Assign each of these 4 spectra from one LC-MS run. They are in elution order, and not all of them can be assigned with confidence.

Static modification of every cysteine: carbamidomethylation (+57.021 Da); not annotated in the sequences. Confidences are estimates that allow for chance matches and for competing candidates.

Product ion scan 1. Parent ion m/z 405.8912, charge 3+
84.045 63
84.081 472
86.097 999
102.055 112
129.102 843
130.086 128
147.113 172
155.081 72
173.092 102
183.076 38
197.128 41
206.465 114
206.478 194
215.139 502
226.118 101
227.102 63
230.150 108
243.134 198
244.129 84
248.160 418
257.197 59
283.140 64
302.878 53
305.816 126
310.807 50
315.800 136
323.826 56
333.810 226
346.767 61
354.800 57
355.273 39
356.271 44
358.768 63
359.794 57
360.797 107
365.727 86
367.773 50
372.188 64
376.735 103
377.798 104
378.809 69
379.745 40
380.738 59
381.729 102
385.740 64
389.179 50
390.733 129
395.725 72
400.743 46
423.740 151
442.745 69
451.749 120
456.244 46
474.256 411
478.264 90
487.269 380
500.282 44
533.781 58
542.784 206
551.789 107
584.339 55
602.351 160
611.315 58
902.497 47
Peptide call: LEAGDKKPETK
Assignment confidence: 99%
Competing matches: none
Ion assignments:
84.045 63 immonium E-H2O
84.081 472 immonium K-NH3
86.097 999 immonium L/I
102.055 112 immonium E
129.102 843 y1-H2O
130.086 128 y1-NH3
147.113 172 y1
155.081 72 ?
173.092 102 ?
183.076 38 ?
197.128 41 ?
206.465 114 ?
206.478 194 ?
215.139 502 a2
226.118 101 ?
227.102 63 int PE
230.150 108 y2-H2O
243.134 198 b2
244.129 84 int DK
248.160 418 y2
257.197 59 int KK
283.140 64 ?
302.878 53 ?
305.816 126 ?
310.807 50 ?
315.800 136 ?
323.826 56 ?
333.810 226 ?
346.767 61 ?
354.800 57 ?
355.273 39 ?
356.271 44 ?
358.768 63 ?
359.794 57 ?
360.797 107 ?
365.727 86 y6(2+)
367.773 50 ?
372.188 64 int AGDK
376.735 103 ?
377.798 104 ?
378.809 69 ?
379.745 40 ?
380.738 59 ?
381.729 102 ?
385.740 64 ?
389.179 50 ?
390.733 129 ?
395.725 72 ?
400.743 46 ?
423.740 151 ?
442.745 69 y8-H2O(2+)
451.749 120 y8(2+)
456.244 46 y4-H2O
474.256 411 y4
478.264 90 y9-H2O(2+)
487.269 380 y9(2+)
500.282 44 ?
533.781 58 ?
542.784 206 y10-H2O(2+)
551.789 107 y10(2+)
584.339 55 y5-H2O
602.351 160 y5
611.315 58 ?
902.497 47 y8

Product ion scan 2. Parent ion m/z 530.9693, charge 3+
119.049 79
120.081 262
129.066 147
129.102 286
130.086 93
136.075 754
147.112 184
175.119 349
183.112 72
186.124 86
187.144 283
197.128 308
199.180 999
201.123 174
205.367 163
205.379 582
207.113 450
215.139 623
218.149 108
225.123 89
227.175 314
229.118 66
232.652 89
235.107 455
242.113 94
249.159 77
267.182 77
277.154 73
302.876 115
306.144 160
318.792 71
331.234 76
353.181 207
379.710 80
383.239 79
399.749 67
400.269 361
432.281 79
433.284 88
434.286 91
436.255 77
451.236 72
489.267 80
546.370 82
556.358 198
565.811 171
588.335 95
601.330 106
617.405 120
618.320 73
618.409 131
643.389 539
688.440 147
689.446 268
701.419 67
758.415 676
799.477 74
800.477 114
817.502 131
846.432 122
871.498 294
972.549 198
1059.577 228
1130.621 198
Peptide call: LIYAASTLDSGVPKR
Assignment confidence: 99%
Competing matches: none
Ion assignments:
119.049 79 ?
120.081 262 ?
129.066 147 ?
129.102 286 ?
130.086 93 ?
136.075 754 immonium Y
147.112 184 ?
175.119 349 y1
183.112 72 ?
186.124 86 ?
187.144 283 int TL-CO
197.128 308 int VP
199.180 999 a2
201.123 174 int LD-CO
205.367 163 ?
205.379 582 ?
207.113 450 int YA-CO
215.139 623 int TL
218.149 108 ?
225.123 89 ?
227.175 314 b2
229.118 66 int LD
232.652 89 ?
235.107 455 int YA
242.113 94 ?
249.159 77 int IY-CO
267.182 77 ?
277.154 73 int IY
302.876 115 ?
306.144 160 int YAA
318.792 71 ?
331.234 76 ?
353.181 207 ?
379.710 80 y7(2+)
383.239 79 y3-NH3
399.749 67 ?
400.269 361 y3
432.281 79 ?
433.284 88 ?
434.286 91 ?
436.255 77 y8(2+)
451.236 72 ?
489.267 80 ?
546.370 82 ?
556.358 198 y5
565.811 171 y11(2+)
588.335 95 ?
601.330 106 y12(2+)
617.405 120 ?
618.320 73 ?
618.409 131 ?
643.389 539 y6
688.440 147 ?
689.446 268 ?
701.419 67 ?
758.415 676 y7
799.477 74 ?
800.477 114 ?
817.502 131 ?
846.432 122 ?
871.498 294 y8
972.549 198 y9
1059.577 228 y10
1130.621 198 y11

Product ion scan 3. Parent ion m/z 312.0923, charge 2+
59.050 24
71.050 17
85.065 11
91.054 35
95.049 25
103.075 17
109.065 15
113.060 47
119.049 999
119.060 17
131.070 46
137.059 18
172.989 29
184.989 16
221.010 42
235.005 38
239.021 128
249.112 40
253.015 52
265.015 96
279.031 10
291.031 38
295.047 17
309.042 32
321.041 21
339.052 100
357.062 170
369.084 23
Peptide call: unidentified

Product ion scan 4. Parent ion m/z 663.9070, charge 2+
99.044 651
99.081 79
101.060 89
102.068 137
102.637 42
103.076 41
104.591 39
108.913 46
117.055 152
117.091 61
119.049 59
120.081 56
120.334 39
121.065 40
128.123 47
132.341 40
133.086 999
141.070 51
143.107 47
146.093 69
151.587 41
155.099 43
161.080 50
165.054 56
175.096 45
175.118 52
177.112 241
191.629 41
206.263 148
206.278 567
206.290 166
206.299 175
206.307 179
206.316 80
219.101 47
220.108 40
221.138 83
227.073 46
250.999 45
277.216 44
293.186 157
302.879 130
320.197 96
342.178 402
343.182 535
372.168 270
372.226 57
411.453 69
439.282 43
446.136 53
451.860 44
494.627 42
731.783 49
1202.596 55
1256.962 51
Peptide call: no confident match

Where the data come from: Sample organism: Mus musculus. Sample conditions: treatment: IgG control pull-down. Proteins were proteolysed with trypsin. Peptides were fragmented with HCD and the spectra were recorded on Q Exactive.